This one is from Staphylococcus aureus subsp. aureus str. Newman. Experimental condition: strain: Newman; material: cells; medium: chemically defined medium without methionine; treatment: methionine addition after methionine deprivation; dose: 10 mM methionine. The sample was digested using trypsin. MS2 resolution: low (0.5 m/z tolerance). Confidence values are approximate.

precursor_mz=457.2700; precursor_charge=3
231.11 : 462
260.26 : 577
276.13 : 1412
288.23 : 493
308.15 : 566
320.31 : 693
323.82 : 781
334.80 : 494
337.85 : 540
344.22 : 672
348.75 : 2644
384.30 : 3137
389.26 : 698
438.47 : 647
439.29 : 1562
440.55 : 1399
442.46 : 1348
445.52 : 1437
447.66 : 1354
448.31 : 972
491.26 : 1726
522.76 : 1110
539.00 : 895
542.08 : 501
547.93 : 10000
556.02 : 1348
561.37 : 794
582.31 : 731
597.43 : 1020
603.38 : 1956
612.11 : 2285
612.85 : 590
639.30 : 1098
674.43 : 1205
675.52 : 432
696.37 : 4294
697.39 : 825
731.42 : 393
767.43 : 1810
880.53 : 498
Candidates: {"FKITIAGGQGHLK": "very strong, 99%"}
PTMs: none
Molecular formula: C63H104N18O16
Mass error: +0.3 ppm
Bonds covered: 8 of 12
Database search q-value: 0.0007
Protein match: Aminotransferase, class V (NWMN_1616, A0A0H3K8Z8)
Location: 322-334
Protein's organism: Staphylococcus aureus
Measured neutral mass: 1368.788 Da
Stretches of unproven order: F1-K2, Q9-H11, L12-K13
Fragment assignments: y(11)^2 (547.93), y(7) (696.37), y(8)^2 (384.30), y(7)^2 (348.75), y(12)^2 or b(12)^2 (612.11), b(5) (603.38), y(8) (767.43), y(10)^2 (491.26), b(2) (276.13), y(9)^2 (440.55), b(11)^2 (556.02), b(6) (674.43), y(6) (639.30), y(11)-18^2 (539.00), y(7) isotope (697.39), y(5) (582.31), b(3) (389.26), y(6)^2 (320.31), y(2) (260.26), b(6)^2 (337.85), y(9) (880.53), b(6) isotope (675.52), b(7) (731.42)